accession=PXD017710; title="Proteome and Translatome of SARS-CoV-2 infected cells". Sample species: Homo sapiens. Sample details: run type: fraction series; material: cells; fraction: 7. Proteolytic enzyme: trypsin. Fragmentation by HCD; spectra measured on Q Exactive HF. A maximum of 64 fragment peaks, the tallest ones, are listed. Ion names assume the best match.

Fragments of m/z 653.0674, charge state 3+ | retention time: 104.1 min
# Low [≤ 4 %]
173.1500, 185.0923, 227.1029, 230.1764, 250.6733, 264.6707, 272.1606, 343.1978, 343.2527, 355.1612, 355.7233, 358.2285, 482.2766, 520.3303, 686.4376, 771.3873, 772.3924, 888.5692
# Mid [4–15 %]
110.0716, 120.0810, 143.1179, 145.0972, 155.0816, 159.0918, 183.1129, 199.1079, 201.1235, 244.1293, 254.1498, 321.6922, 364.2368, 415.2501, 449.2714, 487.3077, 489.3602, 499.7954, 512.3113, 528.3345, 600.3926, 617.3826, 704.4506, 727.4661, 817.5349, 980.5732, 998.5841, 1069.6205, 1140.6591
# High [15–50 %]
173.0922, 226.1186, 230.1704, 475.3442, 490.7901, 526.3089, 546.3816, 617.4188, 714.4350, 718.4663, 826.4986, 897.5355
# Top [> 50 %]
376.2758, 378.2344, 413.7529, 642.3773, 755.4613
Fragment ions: 376.2758 y1 | 475.3442 y2 | 546.3816 y3 | 617.4188 y4 | 718.4663 y5 | 817.5349 y6 | 888.5692 y7 | 358.2285 b1 | 415.2501 b2 | 528.3345 b3 | 642.3773 b4 | 755.4613 b5 | 826.4986 b6 | 897.5355 b7 | 998.5841 b8 | 1069.6205 b9 | 1140.6591 b10 | 600.3926 y4-NH3 | 980.5732 b8-H2O | 727.4661 a5 | 145.0972 internal AT-CO | 155.0816 internal AT-H2O | 173.0922 internal AT | 183.1129 internal VT-H2O | 201.1235 internal VT | 226.1186 internal AAT-H2O | 244.1293 internal AAT | 254.1498 internal AVT-H2O | 272.1606 internal AVT | 343.1978 internal TAAV | 230.1704 intact tag
Possible peptides:
1. (tmt)-QGLNLAATAAVTAAVK(tmt) - firm
Mods: a TMT 6/10/11-plex tag on the N-terminus and a TMT 6/10/11-plex tag on K16; Elemental formula: C81[13C]8H155N21[15N]2O25; Monoisotopic mass: 1956.1774 Da; Share of listed intensity explained: 66%; Backbone bonds with an ion: 15 of 15; Taxon: Homo sapiens